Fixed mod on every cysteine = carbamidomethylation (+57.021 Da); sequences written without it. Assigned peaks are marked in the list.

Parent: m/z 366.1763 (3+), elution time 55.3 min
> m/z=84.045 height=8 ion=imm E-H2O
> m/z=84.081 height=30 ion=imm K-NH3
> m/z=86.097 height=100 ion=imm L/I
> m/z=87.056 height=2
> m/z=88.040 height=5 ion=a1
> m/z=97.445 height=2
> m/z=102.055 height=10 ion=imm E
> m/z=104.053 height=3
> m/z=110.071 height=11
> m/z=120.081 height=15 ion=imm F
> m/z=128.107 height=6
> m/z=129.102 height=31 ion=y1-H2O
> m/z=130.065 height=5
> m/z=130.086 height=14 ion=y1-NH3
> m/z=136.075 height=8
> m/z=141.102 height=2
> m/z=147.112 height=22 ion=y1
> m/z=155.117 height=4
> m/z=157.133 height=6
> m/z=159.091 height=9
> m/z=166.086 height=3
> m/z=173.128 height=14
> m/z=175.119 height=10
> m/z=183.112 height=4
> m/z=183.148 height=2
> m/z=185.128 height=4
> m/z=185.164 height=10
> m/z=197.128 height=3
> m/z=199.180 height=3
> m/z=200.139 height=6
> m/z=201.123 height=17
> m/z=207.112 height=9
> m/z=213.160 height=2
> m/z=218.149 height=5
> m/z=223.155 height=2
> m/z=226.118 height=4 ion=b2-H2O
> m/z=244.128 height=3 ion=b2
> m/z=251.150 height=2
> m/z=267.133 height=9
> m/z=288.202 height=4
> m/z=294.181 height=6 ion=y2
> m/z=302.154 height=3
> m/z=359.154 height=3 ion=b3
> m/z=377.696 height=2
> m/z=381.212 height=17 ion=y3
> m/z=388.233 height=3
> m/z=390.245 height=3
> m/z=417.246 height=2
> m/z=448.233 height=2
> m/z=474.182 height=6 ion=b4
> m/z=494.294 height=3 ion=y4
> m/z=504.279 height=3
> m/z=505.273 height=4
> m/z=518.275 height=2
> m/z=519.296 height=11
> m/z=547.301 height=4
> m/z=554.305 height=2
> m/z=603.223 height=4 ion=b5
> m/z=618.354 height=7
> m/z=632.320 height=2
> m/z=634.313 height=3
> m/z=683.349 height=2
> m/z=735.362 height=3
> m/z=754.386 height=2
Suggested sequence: DKDDELSFK - 0.85; else ATADDELSFK - 0.05
The evidence is split between these peptides.
Chemical formula: C47H73N11O19; Monoisotopic mass: 1095.5084 Da; Mass error: -1.2 ppm; Matched intensity: 55%; Backbone bonds with an ion: 7 of 8; Precursor neutral mass: 1095.507 Da
Likely interfering peptide: NIIAEHEIR, 3+, precursor 365.54. Ions: y1 175.119, y2 288.202, y3 417.246, y4 554.305, y5 683.349, y6 754.386

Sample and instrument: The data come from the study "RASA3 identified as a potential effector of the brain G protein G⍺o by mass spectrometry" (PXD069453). The sample material stems from Mus musculus. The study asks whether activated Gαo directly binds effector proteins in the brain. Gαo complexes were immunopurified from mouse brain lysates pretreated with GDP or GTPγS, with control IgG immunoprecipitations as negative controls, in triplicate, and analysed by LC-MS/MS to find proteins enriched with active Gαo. Conditions of this sample: material: whole brain lysate immunoprecipitate; treatment: anti-Gαo IP, GTPγS; dose: 100 µM nucleotide; extract: gel plug in-gel tryptic digest. The sample was digested using trypsin. Mass spectrometer: Q Exactive Plus. Fragmentation method: HCD.